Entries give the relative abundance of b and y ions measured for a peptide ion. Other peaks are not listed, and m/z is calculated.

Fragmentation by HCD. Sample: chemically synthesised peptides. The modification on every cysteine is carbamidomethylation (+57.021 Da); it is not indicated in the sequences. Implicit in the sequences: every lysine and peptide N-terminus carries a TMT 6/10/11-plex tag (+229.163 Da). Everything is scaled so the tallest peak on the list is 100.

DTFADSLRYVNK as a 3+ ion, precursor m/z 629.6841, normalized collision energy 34
345.197 8 b1
376.276 8 y1
446.245 4 b2
490.319 16 y2
554.837 100 y7(2+)
568.301 12 b8(2+)
589.387 8 y3
593.313 4 b3
664.350 8 b4
752.450 12 y4
771.927 12 y11(2+)
779.377 40 b5

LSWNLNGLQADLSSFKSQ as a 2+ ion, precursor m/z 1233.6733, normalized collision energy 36
147.076 8 y1
343.254 85 b1
430.286 80 b2
591.366 54 y3
616.366 31 b3
730.409 100 b4
738.435 34 y4
825.467 43 y5
843.493 43 b5
912.499 52 y6
957.536 44 b6
1014.557 40 b7
1025.583 67 y7
1117.123 16 b16(2+)
1127.641 37 b8
1140.610 31 y8
1211.647 58 y9
1255.700 21 b9
1339.706 22 y10
1441.764 30 b11
1452.790 15 y11
1509.811 18 y12
1623.854 14 y13

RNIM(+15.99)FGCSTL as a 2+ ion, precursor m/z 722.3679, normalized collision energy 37
132.102 37 y1
233.150 100 y2
320.182 15 y3
386.271 32 b1
454.255 11 b5(2+)
480.212 7 y4
482.765 17 b6(2+)
500.314 30 b2
537.234 6 y5
562.781 52 b7(2+)
606.297 38 b8(2+)
613.398 36 b3
656.821 17 b9(2+)
684.302 8 y6
760.434 10 b4
907.502 4 b5
964.524 7 b6
1124.554 3 b7

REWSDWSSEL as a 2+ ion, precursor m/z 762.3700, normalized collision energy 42
132.102 8 y1
386.271 8 b1
452.230 100 b5(2+)
515.314 3 b2
545.269 8 b6(2+)
588.785 6 b7(2+)
632.301 2 b8(2+)
696.823 1 b9(2+)
788.425 3 b4
903.452 30 b5
1089.531 2 b6

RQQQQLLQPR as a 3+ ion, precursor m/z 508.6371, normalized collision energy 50
175.119 100 y1
193.639 9 b1(2+)
257.669 9 b2(2+)
272.172 50 y2
321.698 14 b3(2+)
385.727 30 b4(2+)
386.271 18 b1
400.230 13 y3
449.756 59 b5(2+)
506.298 8 b6(2+)
513.314 31 y4
514.330 35 b2
626.398 20 y5
642.388 10 b3
754.457 11 y6
770.447 12 b4
882.516 6 y7
898.506 11 b5
1010.574 4 y8
1011.590 4 b6

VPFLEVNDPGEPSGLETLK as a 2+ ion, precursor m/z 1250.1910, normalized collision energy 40
329.239 100 b1
376.276 47 y1
426.291 6 b2
489.360 20 y2
573.360 22 b3
590.407 33 y3
678.882 1 y11(2+)
686.444 18 b4
719.450 19 y4
832.534 7 y5
889.556 16 y6
914.555 9 b6
976.588 6 y7
1028.598 7 b7
1073.640 73 y8
1143.625 27 b8
1202.683 6 y9
1259.704 7 y10
1297.699 2 b10
1356.757 66 y11
1426.742 5 b11
1471.784 4 y12
1585.827 4 y13
1684.896 1 y14

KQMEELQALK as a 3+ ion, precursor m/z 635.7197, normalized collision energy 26
376.276 33 y1
423.767 11 b3(2+)
488.289 33 b4(2+)
489.360 44 y2
552.810 56 b5(2+)
560.397 56 y3
609.352 67 b6(2+)
673.381 100 b7(2+)
688.456 33 y4
708.900 67 b8(2+)
765.442 22 b9(2+)
801.540 11 y5

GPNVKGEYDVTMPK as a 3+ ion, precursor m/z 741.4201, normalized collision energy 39
237.168 3 y2(2+)
287.192 15 b1
376.276 26 y1
473.328 100 y2
477.810 8 b5(2+)
498.287 9 b3
506.321 4 b6(2+)
570.843 19 b7(2+)
597.356 8 b4
604.369 14 y3
652.374 4 b8(2+)
705.417 15 y4
709.888 88 b9(2+)
759.422 11 b10(2+)
804.485 15 y5
809.946 21 b11(2+)
813.452 4 y10(2+)
875.466 7 b12(2+)
968.534 5 y13(2+)
1268.639 3 y9
1418.768 3 b9

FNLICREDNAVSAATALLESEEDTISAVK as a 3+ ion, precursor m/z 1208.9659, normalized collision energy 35
376.276 100 y1
377.239 5 b1
475.344 28 y2
491.282 6 b2
517.294 5 b6(2+)
546.381 24 y3
604.366 11 b3
633.413 72 y4
639.329 35 b8(2+)
696.351 8 b9(2+)
717.450 10 b4
731.869 15 b10(2+)
746.497 19 y5
781.403 20 b11(2+)
824.919 22 b12(2+)
847.545 25 y6
860.438 26 b13(2+)
877.480 10 b5
895.956 46 b14(2+)
946.480 50 b15(2+)
962.572 24 y7
981.999 44 b16(2+)
1038.541 39 b17(2+)
1091.615 25 y8
1095.083 9 b18(2+)
1159.604 17 b19(2+)
1220.657 12 y9
1277.651 13 b8
1307.689 27 y10
1436.732 24 y11

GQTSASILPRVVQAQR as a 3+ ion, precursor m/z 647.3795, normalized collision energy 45
175.119 96 y1
287.192 19 b1
303.178 7 y2
374.215 11 y3
415.250 24 b2
477.286 10 y8(2+)
502.273 12 y4
516.298 24 b3
533.828 4 y9(2+)
590.370 3 y10(2+)
601.342 22 y5
603.330 41 b4
620.864 13 b10(2+)
633.886 3 y11(2+)
669.404 5 y12(2+)
670.398 6 b11(2+)
674.367 59 b5
700.410 25 y6
712.920 4 y13(2+)
719.933 4 b12(2+)
761.399 100 b6
763.444 6 y14(2+)
783.962 11 b13(2+)
819.480 2 b14(2+)
827.473 3 y15(2+)
874.483 23 b7
883.510 5 b15(2+)
953.564 4 y8
987.567 16 b8